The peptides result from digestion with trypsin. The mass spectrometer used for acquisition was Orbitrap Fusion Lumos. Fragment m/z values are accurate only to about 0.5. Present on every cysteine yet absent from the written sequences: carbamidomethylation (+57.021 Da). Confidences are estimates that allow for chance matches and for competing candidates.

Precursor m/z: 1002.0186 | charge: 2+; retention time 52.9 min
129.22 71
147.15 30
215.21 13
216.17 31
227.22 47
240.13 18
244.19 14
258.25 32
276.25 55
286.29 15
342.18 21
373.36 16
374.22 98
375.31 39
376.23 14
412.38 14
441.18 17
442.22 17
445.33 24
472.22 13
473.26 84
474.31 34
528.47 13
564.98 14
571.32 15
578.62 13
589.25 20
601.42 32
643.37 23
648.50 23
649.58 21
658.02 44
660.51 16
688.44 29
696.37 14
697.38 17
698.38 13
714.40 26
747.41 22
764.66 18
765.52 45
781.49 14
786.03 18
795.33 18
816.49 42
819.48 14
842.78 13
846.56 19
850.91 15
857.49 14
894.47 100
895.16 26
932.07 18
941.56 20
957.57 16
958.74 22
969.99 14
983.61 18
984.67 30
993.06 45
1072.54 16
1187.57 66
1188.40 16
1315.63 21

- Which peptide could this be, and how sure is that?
  SKPEFVKPEDVSADVVEK - almost certain

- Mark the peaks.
  147.15 (y1); 276.25 (y2); 375.31 (y3); 747.41 (y7); 846.56 (y8); 1187.57 (y11); 1315.63 (y12); 781.49 (y14²⁺); 894.47 (y16²⁺); 958.74 (y17²⁺); 216.17 (b2); 442.22 (b4); 688.44 (b6); 816.49 (b7); 765.52 (b14²⁺); 129.22 (y1-H2O); 643.37 (y6-NH3); 1072.54 (y10-H2O); 571.32 (b5-H2O or y5-H2O); 589.25 (y5 or b5); 660.51 (y6 or a6); 993.06 (p-H2O²⁺); 376.23 (y3+i); 1188.40 (y11+i)

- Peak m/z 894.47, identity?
  Peak m/z 894.47 -> y16²⁺: the last 16 residues (PEFVKPEDVSADVVEK), charge 2+.

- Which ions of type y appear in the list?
  y1, y2, y3, y7, y8, y11, y12, y14, y16 and y17.

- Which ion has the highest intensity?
  The peak at m/z 894.47 comes from y16²⁺, that is, the last 16 residues (PEFVKPEDVSADVVEK), charge 2+.